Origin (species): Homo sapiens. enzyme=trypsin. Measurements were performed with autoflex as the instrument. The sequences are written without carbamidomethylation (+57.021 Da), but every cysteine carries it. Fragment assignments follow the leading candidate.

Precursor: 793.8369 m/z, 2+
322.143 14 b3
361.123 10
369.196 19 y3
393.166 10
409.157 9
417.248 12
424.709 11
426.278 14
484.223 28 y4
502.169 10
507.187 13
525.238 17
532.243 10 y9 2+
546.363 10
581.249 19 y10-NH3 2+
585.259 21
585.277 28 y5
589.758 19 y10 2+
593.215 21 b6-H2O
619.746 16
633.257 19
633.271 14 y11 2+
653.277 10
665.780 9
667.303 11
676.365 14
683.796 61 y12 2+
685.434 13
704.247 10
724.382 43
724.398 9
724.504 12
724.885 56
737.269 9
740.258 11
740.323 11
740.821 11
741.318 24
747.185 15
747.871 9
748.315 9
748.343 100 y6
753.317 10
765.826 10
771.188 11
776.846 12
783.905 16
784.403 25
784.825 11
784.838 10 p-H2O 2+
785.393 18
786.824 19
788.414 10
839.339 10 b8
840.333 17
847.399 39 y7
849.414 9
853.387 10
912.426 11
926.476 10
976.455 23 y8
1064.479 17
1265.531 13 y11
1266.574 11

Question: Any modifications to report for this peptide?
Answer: Modifications to report: none.

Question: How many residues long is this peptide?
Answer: 14 residues in total.

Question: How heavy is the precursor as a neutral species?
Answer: With 1.00728 as the proton mass, (m/z − 1.00728) × 2 = 1585.659 Da.

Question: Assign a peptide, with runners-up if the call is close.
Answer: GYTSDSEVYTDHGR [0.99]

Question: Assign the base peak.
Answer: The identity of the m/z 748.343 peak is y6: the last 6 residues (YTDHGR), charge 1+.

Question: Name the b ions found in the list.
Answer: b3 and b8.

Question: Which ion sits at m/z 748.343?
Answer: The signal at m/z 748.343 corresponds to y6, namely the last 6 residues (YTDHGR), charge 1+.